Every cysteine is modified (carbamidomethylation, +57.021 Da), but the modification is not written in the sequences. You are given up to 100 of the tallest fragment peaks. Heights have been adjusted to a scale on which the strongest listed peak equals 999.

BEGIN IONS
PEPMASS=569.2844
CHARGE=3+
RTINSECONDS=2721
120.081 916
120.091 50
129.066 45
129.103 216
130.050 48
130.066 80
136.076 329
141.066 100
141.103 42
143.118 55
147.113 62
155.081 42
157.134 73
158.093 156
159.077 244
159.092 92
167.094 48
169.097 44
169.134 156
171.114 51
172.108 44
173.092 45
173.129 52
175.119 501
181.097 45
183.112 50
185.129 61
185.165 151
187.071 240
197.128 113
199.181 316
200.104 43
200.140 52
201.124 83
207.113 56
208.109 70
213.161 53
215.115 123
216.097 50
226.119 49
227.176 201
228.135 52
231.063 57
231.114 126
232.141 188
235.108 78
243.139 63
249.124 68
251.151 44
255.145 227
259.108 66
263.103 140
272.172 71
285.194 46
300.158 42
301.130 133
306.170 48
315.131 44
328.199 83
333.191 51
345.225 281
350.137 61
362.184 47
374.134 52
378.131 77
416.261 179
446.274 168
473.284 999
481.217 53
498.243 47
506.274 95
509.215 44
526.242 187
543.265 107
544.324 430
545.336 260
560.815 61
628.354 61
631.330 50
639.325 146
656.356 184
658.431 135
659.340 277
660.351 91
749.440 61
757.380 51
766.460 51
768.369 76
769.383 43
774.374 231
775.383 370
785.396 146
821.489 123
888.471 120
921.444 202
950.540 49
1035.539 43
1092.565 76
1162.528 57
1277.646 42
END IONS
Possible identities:
1) KNWNIEFDDAGAIGR: 0.99
Modified residues: none
Molecular formula: C75H112N22O24
Explained intensity: 56%
Taxon: Streptomyces peucetius
Observed mass: 1704.831 Da
Fragment ions: imm. F at 120.081, internal AG at 129.066, internal IG-CO at 143.118, internal AI-CO at 157.134, y1-NH3 at 158.093, internal DA-CO at 159.077, imm. W at 159.092, internal IG at 171.114, y1 at 175.119, internal AI at 185.129, internal DA at 187.071, internal AGA at 200.104, internal NI-CO at 200.140, b3++ at 215.115, b2-NH3 at 226.119, internal NI at 228.135, internal DD at 231.063, y2 at 232.141, internal FD-CO at 235.108, internal FD at 263.103, internal NW at 301.130, internal DAGA at 315.131, y3-NH3 at 328.199, y3 at 345.225, internal FDD at 378.131, y4 at 416.261, y5 at 473.284, b4-NH3 at 526.242, b4 at 543.265, y6 at 544.324, a5 at 628.354, b5-NH3 at 639.325, b5 at 656.356, y7 at 659.340, b6-NH3 at 768.369, y8 at 774.374, b6 at 785.396, y9 at 921.444, b9 at 1162.528

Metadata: Sample: Streptomyces peucetius subsp. caesius. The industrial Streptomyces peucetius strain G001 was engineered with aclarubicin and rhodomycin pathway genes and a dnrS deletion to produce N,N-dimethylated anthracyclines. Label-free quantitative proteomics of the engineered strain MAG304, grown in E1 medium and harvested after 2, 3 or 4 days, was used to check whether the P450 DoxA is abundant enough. The proteins were cleaved with trypsin. Fragmentation by HCD; spectra measured on Q Exactive HF.